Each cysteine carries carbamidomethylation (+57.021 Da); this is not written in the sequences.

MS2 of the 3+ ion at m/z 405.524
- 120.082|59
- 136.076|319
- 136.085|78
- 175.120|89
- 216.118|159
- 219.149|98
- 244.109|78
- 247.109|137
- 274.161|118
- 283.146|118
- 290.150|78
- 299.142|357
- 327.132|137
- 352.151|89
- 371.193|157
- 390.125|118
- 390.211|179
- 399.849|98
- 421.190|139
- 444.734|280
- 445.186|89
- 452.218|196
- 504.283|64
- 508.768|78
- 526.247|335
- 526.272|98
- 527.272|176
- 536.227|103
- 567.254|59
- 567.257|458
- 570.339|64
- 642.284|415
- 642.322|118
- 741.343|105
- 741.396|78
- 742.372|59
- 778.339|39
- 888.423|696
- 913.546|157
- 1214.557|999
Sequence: YYFVDHNTR
Confidence: 99%
Modifications: none
Cleavages seen: 7 of 8
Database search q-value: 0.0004
Neutral mass: 1213.550 Da
Residues whose order the peaks leave open: N7-T8
What each peak is: Imm-F = 120.082, Imm-Y = 136.076, y1 = 175.120, a2 = 299.142, b2 = 327.132, y6++ = 371.193, y3 = 390.211, parent-NH3+++ = 399.849, y8++ = 526.247, y4 = 527.272, y5 = 642.284, y7 = 888.423, parent = 1214.557

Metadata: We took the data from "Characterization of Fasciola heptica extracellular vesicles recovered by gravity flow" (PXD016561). Biological source: Fasciola hepatica. Extracellular vesicles from 5 h adult worm excretory-secretory culture, concentrated by gravity flow dialysis (1000 kDa) and 0.2 µm filtered; in-solution trypsin digestion, C18 stage tip, nanoLC-ESI-MS/MS on Orbitrap Fusion, Mascot/Scaffold search. The sample: material: extracellular vesicles from excretory-secretory products; time: adult stage, 5 h culture; extract: gravity flow dialysis isolation. Digestion enzyme: trypsin.